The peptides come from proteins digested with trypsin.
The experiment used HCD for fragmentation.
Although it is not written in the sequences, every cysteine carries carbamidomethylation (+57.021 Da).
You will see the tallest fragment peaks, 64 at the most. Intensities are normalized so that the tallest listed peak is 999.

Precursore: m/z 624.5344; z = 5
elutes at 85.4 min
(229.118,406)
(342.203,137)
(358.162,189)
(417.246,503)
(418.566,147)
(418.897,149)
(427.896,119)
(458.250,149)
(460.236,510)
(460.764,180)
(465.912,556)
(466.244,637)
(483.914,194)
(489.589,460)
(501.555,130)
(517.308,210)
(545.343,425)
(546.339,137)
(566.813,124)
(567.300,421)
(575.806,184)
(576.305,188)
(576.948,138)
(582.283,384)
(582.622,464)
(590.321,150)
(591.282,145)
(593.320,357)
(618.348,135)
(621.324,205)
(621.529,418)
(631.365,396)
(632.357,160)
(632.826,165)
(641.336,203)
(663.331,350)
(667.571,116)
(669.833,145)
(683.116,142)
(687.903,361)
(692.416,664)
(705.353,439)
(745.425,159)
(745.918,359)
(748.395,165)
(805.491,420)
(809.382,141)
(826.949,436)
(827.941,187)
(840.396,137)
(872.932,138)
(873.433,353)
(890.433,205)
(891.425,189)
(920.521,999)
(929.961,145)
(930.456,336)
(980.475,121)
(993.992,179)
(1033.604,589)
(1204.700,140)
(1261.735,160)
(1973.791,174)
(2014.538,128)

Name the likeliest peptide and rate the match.
KYVKNTHATTHNAYDLEVIDIFKIER
Estimated confidence: 99%

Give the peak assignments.
  229.118 internal DL
  342.203 internal LEV
  358.162 internal DLE
  417.246 y3
  427.896 b11+++
  460.764 y7++
  465.912 b12+++
  466.244 b12+++ M+1
  489.589 b13+++
  517.308 y8++
  545.343 y4
  582.283 b15+++
  582.622 b15+++ M+1
  631.365 y10++
  632.826 b11-NH3++
  641.336 b11++
  687.903 y11++
  692.416 y5
  745.425 y12++
  805.491 y6
  826.949 y13++
  872.932 b15++
  920.521 y7
  993.992 b17++
  1033.604 y8
  1261.735 y10

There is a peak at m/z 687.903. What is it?
m/z: 687.903 | Ion: y11++ | Description: the last 11 residues (LEVIDIFKIER), charge 2+

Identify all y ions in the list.
y3, y4, y5, y6, y7, y8, y10, y11, y12 and y13.

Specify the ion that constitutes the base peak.
Assignment for m/z 920.521: y7, i.e. the last 7 residues (DIFKIER), charge 1+.